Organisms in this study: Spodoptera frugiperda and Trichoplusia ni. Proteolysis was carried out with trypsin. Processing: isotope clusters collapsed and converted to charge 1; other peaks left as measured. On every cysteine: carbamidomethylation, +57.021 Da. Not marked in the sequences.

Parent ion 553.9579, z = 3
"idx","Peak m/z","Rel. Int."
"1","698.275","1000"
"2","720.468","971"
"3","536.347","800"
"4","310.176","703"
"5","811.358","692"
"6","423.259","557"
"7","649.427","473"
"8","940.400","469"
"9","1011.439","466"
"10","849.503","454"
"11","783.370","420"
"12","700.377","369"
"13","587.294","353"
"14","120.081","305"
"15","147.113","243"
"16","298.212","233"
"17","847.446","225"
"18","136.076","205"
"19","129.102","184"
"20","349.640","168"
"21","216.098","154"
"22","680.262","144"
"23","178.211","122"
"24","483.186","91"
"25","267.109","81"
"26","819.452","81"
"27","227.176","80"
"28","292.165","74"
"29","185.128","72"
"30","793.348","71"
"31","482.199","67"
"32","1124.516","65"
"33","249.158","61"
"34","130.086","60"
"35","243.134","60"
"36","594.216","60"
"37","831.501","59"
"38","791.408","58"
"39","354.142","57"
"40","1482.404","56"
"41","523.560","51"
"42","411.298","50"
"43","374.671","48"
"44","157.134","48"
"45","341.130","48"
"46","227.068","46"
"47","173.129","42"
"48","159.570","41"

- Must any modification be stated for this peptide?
  No reportable modification.

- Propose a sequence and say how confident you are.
  SQEHTDLEALLLYK, probability 99%

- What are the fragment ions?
  129.10 y1-H2O, 130.09 y1-NH3, 136.08 imm. Y, 147.11 y1, 157.13 internal AL-CO, 185.13 internal AL, 216.10 b2, 227.18 internal LL, 243.13 internal LE, 267.11 internal EH, 292.17 y2-H2O, 298.21 internal ALL, 310.18 y2, 341.13 b6-NH3++, 349.64 b6++, 354.14 internal HTD, 411.30 internal ALLL, 423.26 y3, 482.20 b4, 483.19 internal EHTD, 536.35 y4, 649.43 y5, 680.26 b6-H2O, 698.28 b6, 720.47 y6, 793.35 b7-H2O, 811.36 b7, 831.50 y7-H2O, 849.50 y7, 940.40 b8, 1011.44 b9, 1124.52 b10

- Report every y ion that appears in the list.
  y1, y2, y3, y4, y5, y6 and y7.

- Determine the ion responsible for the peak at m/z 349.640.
  Peak m/z 349.640 -> b6++: the first 6 residues (SQEHTD), charge 2+.

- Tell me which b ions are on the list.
  b2, b4, b6, b7, b8, b9 and b10.

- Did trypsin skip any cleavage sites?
  None present.